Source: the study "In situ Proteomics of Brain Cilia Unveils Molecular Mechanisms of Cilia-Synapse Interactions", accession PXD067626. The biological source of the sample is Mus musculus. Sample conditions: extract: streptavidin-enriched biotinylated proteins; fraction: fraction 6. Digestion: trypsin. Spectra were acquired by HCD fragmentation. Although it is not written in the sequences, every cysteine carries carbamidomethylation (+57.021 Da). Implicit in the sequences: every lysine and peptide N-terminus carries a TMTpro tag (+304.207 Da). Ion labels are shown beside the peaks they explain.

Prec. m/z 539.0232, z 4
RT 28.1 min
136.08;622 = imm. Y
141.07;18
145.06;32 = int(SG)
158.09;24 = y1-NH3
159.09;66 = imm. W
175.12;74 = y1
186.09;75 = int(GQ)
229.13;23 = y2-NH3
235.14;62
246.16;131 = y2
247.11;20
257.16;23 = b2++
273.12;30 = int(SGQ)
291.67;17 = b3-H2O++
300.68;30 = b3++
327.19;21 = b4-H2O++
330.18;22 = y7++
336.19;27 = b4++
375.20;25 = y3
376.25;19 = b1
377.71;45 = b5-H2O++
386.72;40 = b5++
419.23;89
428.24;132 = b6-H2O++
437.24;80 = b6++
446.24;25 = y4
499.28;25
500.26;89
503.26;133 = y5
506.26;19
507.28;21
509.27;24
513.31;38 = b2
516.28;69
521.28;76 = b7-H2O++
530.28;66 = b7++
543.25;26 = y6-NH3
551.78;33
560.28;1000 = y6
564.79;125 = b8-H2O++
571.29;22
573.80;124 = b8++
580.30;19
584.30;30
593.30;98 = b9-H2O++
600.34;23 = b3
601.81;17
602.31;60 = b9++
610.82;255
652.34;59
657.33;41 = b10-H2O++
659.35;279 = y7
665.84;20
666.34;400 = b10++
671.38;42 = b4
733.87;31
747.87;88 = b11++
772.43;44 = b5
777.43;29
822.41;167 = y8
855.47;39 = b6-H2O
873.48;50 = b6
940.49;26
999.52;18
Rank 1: AHSATTWSGQYVGGAEAR (near certain, 99%)
PTMs: only the fixed ones; Elemental formula: C87[13C]7H142N26[15N]2O30; Theoretical neutral mass: 2152.0622 Da; Mass error: +0.7 ppm; Bond coverage: 17 of 17; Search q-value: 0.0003; Source protein: Streptavidin (P22629); Location: 110-127; Protein's organism: Streptomyces avidinii; Observed mass: 2152.064 Da; Order not shown by the fragments: none